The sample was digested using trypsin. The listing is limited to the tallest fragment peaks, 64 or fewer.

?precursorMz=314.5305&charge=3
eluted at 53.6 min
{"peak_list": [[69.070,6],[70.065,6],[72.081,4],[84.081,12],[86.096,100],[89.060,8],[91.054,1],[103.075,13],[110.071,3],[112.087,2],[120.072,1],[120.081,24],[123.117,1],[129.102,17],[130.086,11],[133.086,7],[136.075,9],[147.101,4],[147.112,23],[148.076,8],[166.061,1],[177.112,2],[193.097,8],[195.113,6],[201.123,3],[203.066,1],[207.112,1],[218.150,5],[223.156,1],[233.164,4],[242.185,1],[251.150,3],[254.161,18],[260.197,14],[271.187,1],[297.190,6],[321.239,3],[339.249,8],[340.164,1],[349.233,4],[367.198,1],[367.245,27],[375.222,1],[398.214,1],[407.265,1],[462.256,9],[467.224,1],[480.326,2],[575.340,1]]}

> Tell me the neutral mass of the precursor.
Take the m/z, subtract 1.00728, multiply what remains by 3, and you get 940.570 Da.

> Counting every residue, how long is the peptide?
A total of 8 residues.

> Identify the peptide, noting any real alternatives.
* RPILSDIK (near certain, 99%)

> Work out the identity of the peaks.
ion	m/z
Imm-L/I	86.10
b(3)	367.25
y(1)	147.11
b(2)	254.16
y(1)-H2O	129.10
y(2)	260.20
Imm-K-NH3	84.08
y(1)-NH3	130.09
y(4)	462.26
a(3)	339.25
Imm-P	70.07
b(3)-H2O	349.23
int(LS)	201.12
b(4)	480.33
Imm-R-NH3	112.09
y(5)	575.34
int(SD)	203.07
y(2)-H2O	242.19
y(3)	375.22

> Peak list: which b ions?
b2, b3 and b4.